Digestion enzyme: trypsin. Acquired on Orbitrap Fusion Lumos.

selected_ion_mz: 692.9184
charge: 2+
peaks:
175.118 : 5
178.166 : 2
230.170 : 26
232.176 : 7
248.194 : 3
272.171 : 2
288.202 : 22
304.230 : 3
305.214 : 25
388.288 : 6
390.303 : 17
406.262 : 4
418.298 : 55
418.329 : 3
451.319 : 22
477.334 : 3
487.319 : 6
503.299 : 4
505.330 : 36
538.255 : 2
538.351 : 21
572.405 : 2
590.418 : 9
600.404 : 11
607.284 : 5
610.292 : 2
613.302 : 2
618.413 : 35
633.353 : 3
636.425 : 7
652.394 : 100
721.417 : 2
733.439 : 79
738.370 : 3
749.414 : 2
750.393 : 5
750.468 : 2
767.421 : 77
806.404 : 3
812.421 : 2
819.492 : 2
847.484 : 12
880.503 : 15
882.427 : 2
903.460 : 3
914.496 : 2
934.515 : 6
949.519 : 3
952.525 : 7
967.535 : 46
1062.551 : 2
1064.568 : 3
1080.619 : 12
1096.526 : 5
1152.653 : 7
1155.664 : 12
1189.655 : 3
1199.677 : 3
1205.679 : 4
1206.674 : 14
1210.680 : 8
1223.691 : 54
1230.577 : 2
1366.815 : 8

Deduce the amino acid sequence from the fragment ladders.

From precursor m/z 692.9184 and charge 2+, the neutral mass comes to 1383.822 Da.

Series: y; read from: C-terminus; start: water plus a proton (19.018):
y1 451.319: +432.301 = K(+304.21)
y2 538.351: +87.032 = S
y3 652.394: +114.043 = N
y4 767.421: +115.027 = possibly D
y5 880.503: +113.082 = L/I
y6 967.535: +87.032 = S
From: last y ion; to: whole peptide (MH+); difference: 417.29 = L/I with the terminal +304.21

b ladder, read from the N-terminal end, beginning with a proton (1.007):
b1 418.298: +417.291 = L/I with the terminal +304.21
b2 505.330: +87.032 = S
b3 618.413: +113.083 = L/I
b4 733.439: +115.026 = possibly D
b5 847.484: +114.045 = N
b6 934.515: +87.031 = S
Subtracting water and the last b ion from MH+: 432.30 = K(+304.21)

These steps get as far as [+304.2071]-LSL[115.026 Da]NSK[+304.2071], leaving the gaps open. Each L may be isoleucine.

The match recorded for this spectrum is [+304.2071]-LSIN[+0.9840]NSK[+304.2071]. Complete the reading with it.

The gap of 115.026 is N[+0.9840], calculated 115.027.
Peptide mass: 1383.822 Da (calculated).

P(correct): 98%
Marked peaks: 451.319 -> y1, 538.351 -> y2, 652.394 -> y3, 767.421 -> y4, 880.503 -> y5, 967.535 -> y6, 418.298 -> b1, 505.330 -> b2, 618.413 -> b3, 733.439 -> b4, 847.484 -> b5, 934.515 -> b6, 749.414 -> y4-H2O, 750.393 -> y4-NH3, 949.519 -> y6-H2O, 487.319 -> b2-H2O, 600.404 -> b3-H2O, 390.303 -> a1, 477.334 -> a2, 590.418 -> a3, 819.492 -> a5, 305.214 -> cleaved tag